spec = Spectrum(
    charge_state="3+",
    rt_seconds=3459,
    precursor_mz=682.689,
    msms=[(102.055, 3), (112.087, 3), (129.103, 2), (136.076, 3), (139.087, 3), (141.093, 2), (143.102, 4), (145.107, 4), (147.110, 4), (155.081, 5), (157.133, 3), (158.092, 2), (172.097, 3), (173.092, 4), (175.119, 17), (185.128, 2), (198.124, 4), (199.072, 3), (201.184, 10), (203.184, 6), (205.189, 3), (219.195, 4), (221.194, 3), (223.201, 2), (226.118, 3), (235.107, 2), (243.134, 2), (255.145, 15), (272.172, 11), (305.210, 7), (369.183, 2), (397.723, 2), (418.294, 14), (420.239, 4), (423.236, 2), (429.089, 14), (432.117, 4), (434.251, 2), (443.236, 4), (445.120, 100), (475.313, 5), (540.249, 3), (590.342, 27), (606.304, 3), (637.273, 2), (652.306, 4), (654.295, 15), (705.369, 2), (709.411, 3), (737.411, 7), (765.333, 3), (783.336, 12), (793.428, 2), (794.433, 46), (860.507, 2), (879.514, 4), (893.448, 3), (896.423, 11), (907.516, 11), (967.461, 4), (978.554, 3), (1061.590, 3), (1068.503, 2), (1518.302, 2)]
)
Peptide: [+304.2054]-IGDFGLATALEND[-18.0106]GNPR
Chance of being right: 0.90
Mods: an iTRAQ 8-plex tag on the N-terminus and dehydration on D13
Elemental formula: C82[13C]7H140N25[15N]O29
Cleavages seen: 15 of 16
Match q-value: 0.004
From protein: Interferon-induced, double-stranded RNA-activated protein kinase (Eif2ak2, Q63184)
Protein positions: 389-405
Explained peaks: 794.433 is b5, 590.342 is b3, 175.119 is y1, 654.295 is y6, 255.145 is y2-NH3, 418.294 is b1, 783.336 is y7, 896.423 is y8, 272.172 is y2, 907.516 is b6, 737.411 is b4, 305.210 is cleaved tag, 475.313 is b2, 155.081 is int AT-H2O, 879.514 is a6, 173.092 is int AT, 967.461 is y9, 443.236 is y4, 102.055 is immonium E, 978.554 is b7, 540.249 is y5, 112.087 is immonium R-NH3, 1061.590 is b8-H2O, 709.411 is a4, 157.133 is int LA-CO, 765.333 is y7-H2O, 158.092 is y1-NH3, 1068.503 is y10, 637.273 is y6-NH3, 185.128 is int LA, 243.134 is int LE, 369.183 is y3-NH3

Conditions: Origin (species): Rattus rattus. Sample conditions: material: INS-1E insulinoma cells; strain: INS-1E. Digestion was done with trypsin. Precursors were fragmented using HCD; instrument: LTQ Orbitrap Velos.